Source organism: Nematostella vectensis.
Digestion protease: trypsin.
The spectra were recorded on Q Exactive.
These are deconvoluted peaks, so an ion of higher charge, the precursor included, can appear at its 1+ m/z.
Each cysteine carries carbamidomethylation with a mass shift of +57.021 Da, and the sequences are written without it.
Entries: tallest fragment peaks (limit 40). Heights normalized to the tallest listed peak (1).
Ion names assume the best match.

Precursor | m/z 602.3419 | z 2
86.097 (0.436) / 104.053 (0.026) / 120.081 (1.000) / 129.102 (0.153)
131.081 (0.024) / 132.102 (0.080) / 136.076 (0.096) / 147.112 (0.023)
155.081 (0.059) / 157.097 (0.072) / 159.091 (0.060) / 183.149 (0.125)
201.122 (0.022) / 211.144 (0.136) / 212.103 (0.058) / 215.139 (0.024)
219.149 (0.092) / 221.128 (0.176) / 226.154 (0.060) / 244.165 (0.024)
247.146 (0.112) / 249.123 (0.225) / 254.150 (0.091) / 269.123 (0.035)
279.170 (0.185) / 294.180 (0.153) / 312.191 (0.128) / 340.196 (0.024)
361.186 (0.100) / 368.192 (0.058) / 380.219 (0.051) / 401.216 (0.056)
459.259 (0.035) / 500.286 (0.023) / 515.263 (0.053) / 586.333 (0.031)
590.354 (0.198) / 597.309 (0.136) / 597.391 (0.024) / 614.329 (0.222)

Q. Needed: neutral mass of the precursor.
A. Neutral mass: 1202.669 Da; formula: (m/z − 1.00728) × 2.

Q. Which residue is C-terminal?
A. L/I, that is, leucine or isoleucine.

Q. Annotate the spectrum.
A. 132.102 y1 +L, 279.170 y2 +F, 380.219 y3 +T, 590.354 y5 +PI, 247.146 b2 +FV, 361.186 b3 +N, 515.263 b5 +PG, 614.329 b6 +V, 597.309 b6-NH3, 219.149 a2, 586.333 a6, 129.102 GV-CO internal, 155.081 PG internal, 157.097 GV internal, 183.149 PI-CO internal, 211.144 PI internal, 212.103 NP internal, 215.139 IT internal, 221.128 TF-CO internal, 249.123 TF internal, 254.150 PGV internal, 269.123 NPG internal, 294.180 PIT-H2O internal, 312.191 PIT internal, 368.192 VNPG internal, 459.259 PITF internal, 86.097 Imm-L/I, 120.081 Imm-F

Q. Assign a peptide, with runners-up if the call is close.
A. FVNPGVPITFL (99%)

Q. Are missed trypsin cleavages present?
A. The peptide contains none.

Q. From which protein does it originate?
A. IBB domain-containing protein (NEMVEDRAFT_v1g194278, A7SWI7), residues 200 to 210.

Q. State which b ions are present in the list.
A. b2, b3, b5 and b6.

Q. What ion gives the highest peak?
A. The signal at m/z 120.081 is annotated Imm-F: the immonium ion of phenylalanine.